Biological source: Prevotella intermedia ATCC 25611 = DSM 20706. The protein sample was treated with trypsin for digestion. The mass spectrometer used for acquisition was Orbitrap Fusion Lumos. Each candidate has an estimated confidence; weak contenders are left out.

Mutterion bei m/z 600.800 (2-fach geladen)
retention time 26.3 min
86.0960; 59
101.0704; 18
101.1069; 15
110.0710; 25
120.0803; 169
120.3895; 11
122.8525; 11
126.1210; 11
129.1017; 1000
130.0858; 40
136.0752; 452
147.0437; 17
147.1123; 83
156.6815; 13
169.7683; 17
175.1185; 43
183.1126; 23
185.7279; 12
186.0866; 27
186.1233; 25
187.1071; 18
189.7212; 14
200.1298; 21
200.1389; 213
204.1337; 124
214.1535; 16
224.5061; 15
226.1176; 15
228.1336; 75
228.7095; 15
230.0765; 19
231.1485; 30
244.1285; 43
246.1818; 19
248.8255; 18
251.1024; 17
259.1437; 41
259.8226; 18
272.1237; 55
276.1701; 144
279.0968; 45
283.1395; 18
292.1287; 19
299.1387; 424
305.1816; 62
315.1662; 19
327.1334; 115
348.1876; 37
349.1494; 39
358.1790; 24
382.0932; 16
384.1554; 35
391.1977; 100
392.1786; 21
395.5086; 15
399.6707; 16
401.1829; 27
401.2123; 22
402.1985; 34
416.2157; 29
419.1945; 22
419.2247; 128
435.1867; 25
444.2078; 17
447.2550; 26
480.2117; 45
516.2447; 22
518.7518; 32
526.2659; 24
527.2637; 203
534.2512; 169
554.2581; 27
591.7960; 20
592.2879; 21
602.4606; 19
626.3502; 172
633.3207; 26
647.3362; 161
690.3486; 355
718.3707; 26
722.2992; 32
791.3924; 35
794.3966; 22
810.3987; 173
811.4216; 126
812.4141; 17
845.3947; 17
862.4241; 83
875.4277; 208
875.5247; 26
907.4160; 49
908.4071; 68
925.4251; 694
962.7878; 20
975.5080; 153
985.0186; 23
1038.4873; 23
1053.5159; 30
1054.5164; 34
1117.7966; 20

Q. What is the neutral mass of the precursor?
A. That works out to 1199.585 Da: (m/z − 1.00728) × 2.

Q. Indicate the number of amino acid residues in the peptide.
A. Length: 10 residues.

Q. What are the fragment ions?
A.
  147.1123 y1 +K
  204.1337 y2 +G
  305.1816 y3 +T
  419.2247 y4 +N
  534.2512 y5 +D
  647.3362 y6 +L
  810.3987 y7 +Y
  925.4251 y8 +D
  1053.5159 y9 +K
  527.2637 y9^2
  276.1701 b2 +FK
  391.1977 b3 +D
  554.2581 b4 +Y
  129.1017 y1-H2O
  130.0858 y1-NH3
  186.1233 y2-H2O
  187.1071 y2-NH3
  401.2123 y4-H2O
  402.1985 y4-NH3
  516.2447 y5-H2O
  315.1662 y6-H2O^2
  907.4160 y8-H2O
  908.4071 y8-NH3
  518.7518 y9-NH3^2
  259.1437 b2-NH3
  526.2659 a4
  591.7960 precursor-H2O^2
  592.2879 precursor-NH3^2
  230.0765 internal-DN
  244.1285 internal-KD
  251.1024 internal-DY-CO
  279.0968 internal-DY
  392.1786 internal-DYL
  444.2078 internal-LDNT
  86.0960 immonium L/I
  101.1069 immonium K
  120.0803 immonium F
  136.0752 immonium Y
  1054.5164 y9 13C

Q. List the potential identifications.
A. FKDYLDNTGK, probability 0.99